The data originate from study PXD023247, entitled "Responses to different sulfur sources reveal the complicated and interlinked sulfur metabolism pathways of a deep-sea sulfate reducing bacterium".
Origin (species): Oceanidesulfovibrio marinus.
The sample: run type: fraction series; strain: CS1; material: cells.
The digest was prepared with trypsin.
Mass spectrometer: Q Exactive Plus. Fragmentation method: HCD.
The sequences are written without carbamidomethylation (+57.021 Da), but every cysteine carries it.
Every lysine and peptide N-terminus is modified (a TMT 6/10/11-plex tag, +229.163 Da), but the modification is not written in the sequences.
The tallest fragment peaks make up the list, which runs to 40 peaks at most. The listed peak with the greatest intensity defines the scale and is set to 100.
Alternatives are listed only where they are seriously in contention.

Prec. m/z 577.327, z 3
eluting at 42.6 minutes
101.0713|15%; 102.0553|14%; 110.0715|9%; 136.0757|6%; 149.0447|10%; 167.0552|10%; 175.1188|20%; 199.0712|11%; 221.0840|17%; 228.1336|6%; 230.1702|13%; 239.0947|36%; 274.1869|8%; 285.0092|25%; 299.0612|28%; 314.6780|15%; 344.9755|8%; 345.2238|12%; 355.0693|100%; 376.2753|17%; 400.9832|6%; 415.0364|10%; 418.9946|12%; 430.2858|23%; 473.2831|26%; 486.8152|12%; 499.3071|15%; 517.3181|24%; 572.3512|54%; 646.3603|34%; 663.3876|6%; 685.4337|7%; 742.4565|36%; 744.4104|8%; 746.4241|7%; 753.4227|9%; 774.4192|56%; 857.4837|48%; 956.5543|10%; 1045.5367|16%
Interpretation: SISEQVDGIVQAVR (99%)
Mods: only the fixed ones
Calculated mass: 1728.9573 Da
Intensity explained: 56%
Cleavages seen: 12 of 13
Protein match: Cell shape-determining protein MreB (mreB, A0A6P1ZK34)
Protein's organism: Oceanidesulfovibrio marinus
Measured neutral mass: 1728.959 Da
Residues whose order the peaks leave open: S1-I2
Ion assignments: {"imm(Q)": 101.0713, "imm(E)": 102.0553, "y1": 175.1188, "internal QV": 228.1336, "whole tag": 230.1702, "y2": 274.1869, "y3": 345.2238, "b2": 430.2858, "y4": 473.2831, "b3-H2O": 499.3071, "b3": 517.3181, "y5": 572.3512, "b4": 646.3603, "y6": 685.4337, "y7": 742.4565, "a5": 746.4241, "b5": 774.4192, "y8": 857.4837, "y9": 956.5543, "b8": 1045.5367}